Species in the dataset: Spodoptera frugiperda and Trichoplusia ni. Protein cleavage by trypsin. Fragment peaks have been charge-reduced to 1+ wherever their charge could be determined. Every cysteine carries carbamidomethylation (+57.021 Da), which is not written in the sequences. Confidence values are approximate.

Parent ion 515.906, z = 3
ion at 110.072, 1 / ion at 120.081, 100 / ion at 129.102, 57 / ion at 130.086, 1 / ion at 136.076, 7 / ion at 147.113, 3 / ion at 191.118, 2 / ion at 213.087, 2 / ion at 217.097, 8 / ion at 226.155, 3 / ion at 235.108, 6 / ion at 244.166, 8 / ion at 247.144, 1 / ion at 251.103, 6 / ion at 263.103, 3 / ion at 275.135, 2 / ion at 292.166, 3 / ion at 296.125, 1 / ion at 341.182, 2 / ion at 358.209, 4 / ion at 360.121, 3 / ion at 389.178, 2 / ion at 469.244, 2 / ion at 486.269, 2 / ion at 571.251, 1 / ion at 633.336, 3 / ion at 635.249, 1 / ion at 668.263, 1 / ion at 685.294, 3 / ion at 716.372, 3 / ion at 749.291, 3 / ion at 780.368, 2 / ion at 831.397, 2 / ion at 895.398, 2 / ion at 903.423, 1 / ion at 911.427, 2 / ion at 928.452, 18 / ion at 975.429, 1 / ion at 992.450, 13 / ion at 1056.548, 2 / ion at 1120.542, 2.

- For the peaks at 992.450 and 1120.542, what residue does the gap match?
  The interval measures 128.092 and matches lysine (K), residue mass 128.095.

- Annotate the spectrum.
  [(147.113, "y1 +K"), (244.166, "y2 +P"), (358.209, "y3 +N"), (486.269, "y4 +Q"), (633.336, "y5 +F"), (780.368, "y6 +M(+15.99)"), (895.398, "y7 +D"), (992.450, "y8 +P"), (1120.542, "y9 +K"), (263.103, "b2 +FD"), (129.102, "y1-H2O"), (130.086, "y1-NH3"), (226.155, "y2-H2O"), (341.182, "y3-NH3"), (469.244, "y4-NH3"), (716.372, "y6-CH4SO"), (831.397, "y7-CH4SO"), (928.452, "y8-CH4SO"), (975.429, "y8-NH3"), (1056.548, "y9-CH4SO"), (235.108, "a2"), (213.087, "PD internal"), (292.166, "YK internal"), (360.121, "PDM(+15.99) internal"), (635.249, "PDM(+15.99)FQ internal"), (749.291, "PDM(+15.99)FQN internal"), (120.081, "Imm-F"), (136.076, "Imm-Y")]

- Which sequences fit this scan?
  * FDYKPDM(+15.99)FQNPK [secure]

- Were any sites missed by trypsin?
  Count: 0.

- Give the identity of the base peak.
  m/z 120.081: Imm-F, the immonium ion of phenylalanine.

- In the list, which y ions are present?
  y1, y2, y3, y4, y5, y6, y7, y8 and y9.

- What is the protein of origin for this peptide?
  SFRICE_035941 (SFRICE_035941, A0A2H1X3H1, Spodoptera frugiperda), residues 457 to 468; number of other genes with the same peptide: 1.